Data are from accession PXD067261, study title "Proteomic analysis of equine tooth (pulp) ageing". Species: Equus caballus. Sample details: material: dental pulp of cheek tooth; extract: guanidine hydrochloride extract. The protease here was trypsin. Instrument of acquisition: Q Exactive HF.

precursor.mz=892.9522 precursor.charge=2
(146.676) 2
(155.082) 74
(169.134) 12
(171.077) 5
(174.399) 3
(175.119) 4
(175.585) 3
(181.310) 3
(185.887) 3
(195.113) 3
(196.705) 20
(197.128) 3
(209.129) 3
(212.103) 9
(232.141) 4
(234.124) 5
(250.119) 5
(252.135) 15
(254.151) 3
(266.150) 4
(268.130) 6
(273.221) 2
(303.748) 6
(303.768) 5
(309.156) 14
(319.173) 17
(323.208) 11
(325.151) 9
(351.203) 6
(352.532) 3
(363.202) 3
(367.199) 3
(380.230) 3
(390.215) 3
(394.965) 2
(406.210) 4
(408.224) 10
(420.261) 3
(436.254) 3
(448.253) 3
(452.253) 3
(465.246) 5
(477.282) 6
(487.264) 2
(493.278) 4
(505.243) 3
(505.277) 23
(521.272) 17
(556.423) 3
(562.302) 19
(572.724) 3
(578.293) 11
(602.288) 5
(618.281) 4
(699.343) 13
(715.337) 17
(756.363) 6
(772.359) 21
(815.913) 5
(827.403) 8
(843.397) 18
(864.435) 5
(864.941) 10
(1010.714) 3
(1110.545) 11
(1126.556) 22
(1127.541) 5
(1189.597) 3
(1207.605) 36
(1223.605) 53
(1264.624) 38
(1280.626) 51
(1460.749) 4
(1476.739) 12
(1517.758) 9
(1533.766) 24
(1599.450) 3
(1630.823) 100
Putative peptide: GPPGPVGPP(+15.99)GLAGPP(+15.99)GESGR, probability 0.65 or GPPGPVGPP(+15.99)GLAGP(+15.99)PGESGR, probability 0.05
The fragments leave the site open.
Observed mass: 1783.890 Da
Fragment assignments for the first candidate: 1630.823 is y18 | 155.082 is b2 | 1223.605 is y13 | 1280.626 is y14 | 1533.766 is y17 | 505.277 is b6 | 1126.556 is y12 | 772.359 is y8 | 562.302 is b7 | 843.397 is y9 | 715.337 is y7 | 319.173 is y3 | 521.272 is int PVGPP(+15.99)G | 252.135 is b3 | 309.156 is b4 | 1476.739 is y16 | 169.134 is int PV-CO | 408.224 is int PGPVG | 864.941 is y19 2+ iso1 | 325.151 is int GPP(+15.99)G | 351.203 is int PGPV | 268.130 is int GPP(+15.99) | 477.282 is a6 | 815.913 is y18 2+ | 234.124 is b3-H2O | 171.077 is int P(+15.99)G | 864.435 is y19 2+ | 406.210 is b5 | 618.281 is y6 | 175.119 is y1 | 232.141 is y2 | 197.128 is int PV | 254.151 is int GPV | 505.243 is y5 | 452.253 is int PP(+15.99)GLA | 448.253 is int PPGPV | 195.113 is int PP | 367.199 is int VGPP(+15.99) | 487.264 is b6-H2O